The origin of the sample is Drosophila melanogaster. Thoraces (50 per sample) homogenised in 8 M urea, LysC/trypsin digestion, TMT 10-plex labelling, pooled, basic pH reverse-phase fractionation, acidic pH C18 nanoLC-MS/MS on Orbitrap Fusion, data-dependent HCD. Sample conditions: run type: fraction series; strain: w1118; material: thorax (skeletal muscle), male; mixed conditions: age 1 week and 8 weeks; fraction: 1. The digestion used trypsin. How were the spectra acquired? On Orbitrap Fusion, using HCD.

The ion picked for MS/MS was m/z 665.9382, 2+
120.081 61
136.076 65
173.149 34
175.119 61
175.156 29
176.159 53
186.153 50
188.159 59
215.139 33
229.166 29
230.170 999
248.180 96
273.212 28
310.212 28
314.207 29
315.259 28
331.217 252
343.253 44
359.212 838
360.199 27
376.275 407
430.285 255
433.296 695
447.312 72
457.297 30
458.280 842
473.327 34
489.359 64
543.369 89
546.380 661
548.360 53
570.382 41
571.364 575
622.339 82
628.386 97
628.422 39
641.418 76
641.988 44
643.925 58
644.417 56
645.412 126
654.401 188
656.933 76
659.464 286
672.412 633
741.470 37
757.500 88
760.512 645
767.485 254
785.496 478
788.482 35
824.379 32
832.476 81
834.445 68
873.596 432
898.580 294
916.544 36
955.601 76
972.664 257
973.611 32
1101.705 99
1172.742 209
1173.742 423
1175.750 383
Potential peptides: {"[+229.1629]-EVITIIGK[+229.1629]": "confident, 99%"}
Modified residues: a TMT 6/10/11-plex tag on the N-terminus and a TMT 6/10/11-plex tag on K8
Intensity explained: 76%
Backbone bonds with an ion: 7 of 7
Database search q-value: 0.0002
Protein match: Drosophila dodeca-satellite protein 1 (Dp1, Q9U982)
Location: 787-794
Neutral mass: 1329.862 Da
Peak assignments: 230.17 (intact tag); 458.28 (b2); 359.21 (b1); 433.30 (y2); 546.38 (y3); 760.51 (y5); 672.41 (b4); 571.36 (b3); 785.50 (b5); 873.60 (y6); 376.28 (y1); 898.58 (b6); 659.46 (y4); 972.66 (y7); 430.29 (a2); 767.49 (b5-H2O); 331.22 (a1); 654.40 (b4-H2O); 543.37 (a3); 757.50 (a5); 656.93 (parent-H2O²⁺); 955.60 (b7); 644.42 (a4); 215.14 (int. IT); 314.21 (int. VIT)